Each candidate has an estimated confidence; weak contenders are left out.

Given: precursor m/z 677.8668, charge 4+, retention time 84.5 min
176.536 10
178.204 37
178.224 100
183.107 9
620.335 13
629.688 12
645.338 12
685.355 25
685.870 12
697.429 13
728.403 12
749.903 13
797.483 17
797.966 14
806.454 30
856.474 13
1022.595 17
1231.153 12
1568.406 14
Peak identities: y6 (697.429), y9 (1022.595), y12++ (685.355), b6 (728.403)
Top hit: LPQEFLQK(gg)LQMESPDLPKPLSR 60%
Neutral mass: 2707.438 Da

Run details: The sample was sourced from Homo sapiens. Experimental condition: strain: HEK293T; material: cells; extract: K-ε-GG ubiquitin remnant peptide enrichment. Digest: trypsin. Instrument: Orbitrap Fusion Lumos, HCD.